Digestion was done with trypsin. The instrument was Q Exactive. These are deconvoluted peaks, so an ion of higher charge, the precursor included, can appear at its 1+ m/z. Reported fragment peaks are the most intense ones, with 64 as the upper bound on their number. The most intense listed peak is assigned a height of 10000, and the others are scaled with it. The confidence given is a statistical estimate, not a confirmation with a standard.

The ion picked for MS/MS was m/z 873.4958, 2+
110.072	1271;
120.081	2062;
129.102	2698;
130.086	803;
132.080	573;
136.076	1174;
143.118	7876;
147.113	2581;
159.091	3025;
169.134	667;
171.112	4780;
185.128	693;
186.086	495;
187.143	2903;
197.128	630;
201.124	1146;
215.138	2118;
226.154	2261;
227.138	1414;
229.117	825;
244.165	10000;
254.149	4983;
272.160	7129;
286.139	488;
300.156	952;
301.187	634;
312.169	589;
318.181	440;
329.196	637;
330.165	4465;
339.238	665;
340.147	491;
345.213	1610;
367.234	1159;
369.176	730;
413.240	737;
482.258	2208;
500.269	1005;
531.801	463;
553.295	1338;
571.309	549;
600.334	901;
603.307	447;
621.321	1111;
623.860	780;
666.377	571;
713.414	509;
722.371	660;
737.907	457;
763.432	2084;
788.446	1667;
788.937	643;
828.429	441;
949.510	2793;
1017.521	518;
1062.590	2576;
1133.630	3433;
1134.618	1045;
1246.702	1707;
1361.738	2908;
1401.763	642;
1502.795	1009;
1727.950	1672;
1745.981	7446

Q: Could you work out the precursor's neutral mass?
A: Mass (neutral) 1744.977 Da, computed as (m/z − 1.00728) × 2.

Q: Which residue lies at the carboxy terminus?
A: That is lysine (K).

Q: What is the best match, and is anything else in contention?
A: GITIDIALWK[Methyl]FETPK - strong

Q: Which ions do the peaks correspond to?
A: 120.081 -> imm(F), 129.102 -> y(1)-H2O, 130.086 -> y(1)-NH3, 143.118 -> a(2), 147.113 -> y(1), 159.091 -> imm(W), 171.112 -> b(2), 185.128 -> int IA, 187.143 -> int IT-CO, 197.128 -> int IT-H2O, 201.124 -> int ID-CO, 215.138 -> int IT, 226.154 -> y(2)-H2O, 227.138 -> y(2)-NH3, 229.117 -> int ID, 244.165 -> y(2), 254.149 -> b(3)-H2O, 272.160 -> b(3), 300.156 -> int DIA, 329.196 -> int WK[Methyl], 330.165 -> int TID, 345.213 -> y(3), 367.234 -> b(4)-H2O, 413.240 -> int IDIA, 482.258 -> b(5)-H2O, 500.269 -> b(5), 531.801 -> y(8) 2+, 603.307 -> y(5)-H2O, 621.321 -> y(5), 623.860 -> y(10) 2+, 666.377 -> b(7)-H2O, 737.907 -> y(12) 2+, 763.432 -> y(6), 788.446 -> y(13) 2+, 949.510 -> y(7), 1062.590 -> y(8), 1133.630 -> y(9), 1246.702 -> y(10), 1361.738 -> y(11), 1401.763 -> b(12), 1745.981 -> p

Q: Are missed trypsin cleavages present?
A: No, none.